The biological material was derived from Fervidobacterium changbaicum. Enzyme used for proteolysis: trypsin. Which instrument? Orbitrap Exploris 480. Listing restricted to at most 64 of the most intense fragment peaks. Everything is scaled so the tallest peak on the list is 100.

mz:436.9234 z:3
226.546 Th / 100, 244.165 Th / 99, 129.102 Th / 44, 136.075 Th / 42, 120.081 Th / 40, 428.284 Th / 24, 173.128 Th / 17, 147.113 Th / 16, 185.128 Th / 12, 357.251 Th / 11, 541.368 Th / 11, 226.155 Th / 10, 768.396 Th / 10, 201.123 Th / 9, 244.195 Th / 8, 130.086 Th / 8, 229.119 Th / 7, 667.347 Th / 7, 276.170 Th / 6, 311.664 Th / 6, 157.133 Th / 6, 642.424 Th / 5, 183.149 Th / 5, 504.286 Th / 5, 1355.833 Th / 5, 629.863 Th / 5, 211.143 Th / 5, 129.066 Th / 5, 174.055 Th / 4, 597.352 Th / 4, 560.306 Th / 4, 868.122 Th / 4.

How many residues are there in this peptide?
It has 11 residues.

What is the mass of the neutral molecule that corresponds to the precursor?
Take the m/z, subtract 1.00728, multiply what remains by 3, and you get 1307.748 Da.

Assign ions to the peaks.
147.11  y1
244.17  y2
357.25  y3
428.28  y4
541.37  y5
642.42  y6
276.17  b2
504.29  b4
667.35  b5
768.40  b6
129.10  y1-H2O
130.09  y1-NH3
226.16  y2-H2O
157.13  int(LA-CO)
183.15  int(LP-CO)
185.13  int(LA)
201.12  int(ID-CO)
211.14  int(LP)
229.12  int(ID)
120.08  Imm-F
136.08  Imm-Y

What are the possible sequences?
{"FKIDYTLALPK": "secure, 99%"}

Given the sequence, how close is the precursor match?
m/z calculated: 436.9236. Resulting error: -0.4 ppm.